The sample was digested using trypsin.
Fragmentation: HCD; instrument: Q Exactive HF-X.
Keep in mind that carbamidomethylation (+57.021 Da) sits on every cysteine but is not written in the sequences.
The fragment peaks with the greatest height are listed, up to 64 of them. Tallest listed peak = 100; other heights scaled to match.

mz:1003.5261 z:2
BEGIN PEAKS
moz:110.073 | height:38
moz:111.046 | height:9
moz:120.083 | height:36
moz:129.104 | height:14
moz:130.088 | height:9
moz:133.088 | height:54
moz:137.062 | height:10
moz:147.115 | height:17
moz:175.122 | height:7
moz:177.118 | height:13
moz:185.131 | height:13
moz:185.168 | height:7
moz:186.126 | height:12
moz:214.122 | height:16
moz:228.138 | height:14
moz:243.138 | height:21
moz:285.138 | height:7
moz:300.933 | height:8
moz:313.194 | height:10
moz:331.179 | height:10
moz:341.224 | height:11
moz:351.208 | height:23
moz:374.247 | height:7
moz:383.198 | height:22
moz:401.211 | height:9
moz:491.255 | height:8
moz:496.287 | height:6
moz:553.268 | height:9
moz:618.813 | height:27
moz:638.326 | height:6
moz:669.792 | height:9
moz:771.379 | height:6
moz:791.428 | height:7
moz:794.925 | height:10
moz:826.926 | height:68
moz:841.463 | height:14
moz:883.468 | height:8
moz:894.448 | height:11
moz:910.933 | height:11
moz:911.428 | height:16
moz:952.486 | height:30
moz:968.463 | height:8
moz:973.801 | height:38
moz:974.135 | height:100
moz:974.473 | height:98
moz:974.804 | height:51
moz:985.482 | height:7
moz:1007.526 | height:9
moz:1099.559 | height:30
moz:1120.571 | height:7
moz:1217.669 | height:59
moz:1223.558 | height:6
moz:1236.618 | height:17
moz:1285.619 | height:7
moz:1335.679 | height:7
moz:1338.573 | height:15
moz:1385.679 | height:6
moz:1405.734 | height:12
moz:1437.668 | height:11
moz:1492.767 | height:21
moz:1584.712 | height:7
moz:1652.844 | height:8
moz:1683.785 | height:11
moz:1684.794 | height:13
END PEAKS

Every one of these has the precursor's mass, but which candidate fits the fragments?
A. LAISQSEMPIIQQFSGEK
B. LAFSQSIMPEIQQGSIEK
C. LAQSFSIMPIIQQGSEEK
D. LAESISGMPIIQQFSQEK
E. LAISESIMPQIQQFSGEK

Option D. Matched b and y fragment ions: 2 for A, 2 for B, 2 for C, 10 for D and 4 for E.

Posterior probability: 0.90
Peak annotations: 120.083 is immonium F, 129.104 is y1-18, 130.088 is y1-17, 147.115 is y1, 185.131 is b2, 383.198 is b4-18, 401.211 is b4, 491.255 is y4, 496.287 is b5-18, 638.326 is y5, 771.379 is b8-18, 794.925 is y14-17^2, 894.448 is y7, 1007.526 is y8, 1217.669 is y10, 1405.734 is y12, 1492.767 is y13